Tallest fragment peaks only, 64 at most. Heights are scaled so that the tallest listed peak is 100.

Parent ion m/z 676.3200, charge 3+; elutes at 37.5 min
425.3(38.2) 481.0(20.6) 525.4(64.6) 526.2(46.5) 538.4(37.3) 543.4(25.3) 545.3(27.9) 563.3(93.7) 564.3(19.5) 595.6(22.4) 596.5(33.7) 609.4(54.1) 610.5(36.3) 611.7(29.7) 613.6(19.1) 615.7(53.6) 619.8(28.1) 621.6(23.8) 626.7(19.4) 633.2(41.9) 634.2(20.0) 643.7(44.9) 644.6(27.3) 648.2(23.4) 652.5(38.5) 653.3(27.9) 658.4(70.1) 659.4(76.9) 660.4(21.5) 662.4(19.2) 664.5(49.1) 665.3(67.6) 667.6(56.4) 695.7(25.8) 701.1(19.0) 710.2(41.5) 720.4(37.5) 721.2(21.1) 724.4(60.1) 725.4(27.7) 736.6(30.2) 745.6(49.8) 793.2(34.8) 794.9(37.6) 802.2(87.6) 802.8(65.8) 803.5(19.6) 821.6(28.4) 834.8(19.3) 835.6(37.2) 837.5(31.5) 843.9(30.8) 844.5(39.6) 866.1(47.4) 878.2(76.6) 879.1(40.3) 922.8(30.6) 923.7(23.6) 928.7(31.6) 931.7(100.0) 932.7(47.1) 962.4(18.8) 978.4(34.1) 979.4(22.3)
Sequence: NGTLDHPDQPDLDAIKMF (99%)
Formula: C88H135N23O30S; Error: -4.2 ppm; Intensity explained: 38%; Bonds covered: 12 of 17; From protein: CUGBP Elav-like family member 1 (CELF1, Q92879); Residues: 2-19; Precursor neutral mass: 2025.938 Da
Fragment ions:
425.3 y3
538.4 y4
609.4 y5
724.4 y6
837.5 y7
525.4 y9++
695.7 y12++
821.6 y14++
878.2 y15++
928.7 y16++
978.4 b9
652.5 b12++
710.2 b13++
745.6 b14++
802.2 b15++
866.1 b16++
931.7 b17++
481.0 b9-H2O++
701.1 b13-H2O++
725.4 y6 M+1
979.4 b9 M+1

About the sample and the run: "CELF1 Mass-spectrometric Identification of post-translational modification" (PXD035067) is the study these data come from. The sample is from Homo sapiens. Sample conditions: strain: MCF-10A; material: cells, GFP-CELF1 immunoprecipitate gel band; genotype: overexpression of GFP-tagged wild-type CELF1; extract: chymotrypsin digest. The protease here was chymotrypsin. Instrument: Orbitrap Fusion Lumos; fragmentation: CID. Fragment m/z values are accurate only to about 0.5.